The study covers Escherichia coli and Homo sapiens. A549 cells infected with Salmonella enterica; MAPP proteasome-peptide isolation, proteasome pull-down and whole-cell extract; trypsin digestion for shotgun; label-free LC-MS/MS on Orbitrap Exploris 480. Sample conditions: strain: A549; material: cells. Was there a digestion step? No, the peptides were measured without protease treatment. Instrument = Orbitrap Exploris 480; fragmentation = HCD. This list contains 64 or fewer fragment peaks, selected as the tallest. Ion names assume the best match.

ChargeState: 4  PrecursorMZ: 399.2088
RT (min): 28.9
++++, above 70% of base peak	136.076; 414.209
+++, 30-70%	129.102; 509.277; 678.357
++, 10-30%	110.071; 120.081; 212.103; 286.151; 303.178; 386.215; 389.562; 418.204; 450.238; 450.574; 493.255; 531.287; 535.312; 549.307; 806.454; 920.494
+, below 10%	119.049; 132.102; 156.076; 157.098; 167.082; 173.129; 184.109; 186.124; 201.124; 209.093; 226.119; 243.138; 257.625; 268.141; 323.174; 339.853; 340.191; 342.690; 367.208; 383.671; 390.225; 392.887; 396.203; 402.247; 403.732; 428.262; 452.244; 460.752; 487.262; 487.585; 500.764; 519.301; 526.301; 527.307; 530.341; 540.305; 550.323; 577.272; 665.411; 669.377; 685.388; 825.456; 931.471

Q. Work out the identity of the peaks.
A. 418.20 y3 +QRD | 531.29 y4 +I | 678.36 y5 +F | 806.45 y6 +K | 403.73 y6++ | 920.49 y7 +N | 460.75 y7++ | 509.28 y8++ +P | 339.85 y8+++ | 286.15 b2 +RE | 414.21 b3 +Q | 577.27 b4 +Y | 500.76 y8-NH3++ | 268.14 b2-H2O | 396.20 b3-H2O | 386.22 a3 | 184.11 int(PN-CO) | 212.10 int(PN) | 120.08 F immonium | 136.08 Y immonium | 340.19 y8+++ isotope

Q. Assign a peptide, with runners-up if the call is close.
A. REQYPNKFIQRD
Estimated confidence: confident
Other contenders: none found

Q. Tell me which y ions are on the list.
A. y3, y4, y5, y6, y7 and y8.

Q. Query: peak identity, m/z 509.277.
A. The annotation at m/z 509.277 is y8++, which stands for the last 8 residues (PNKFIQRD), charge 2+.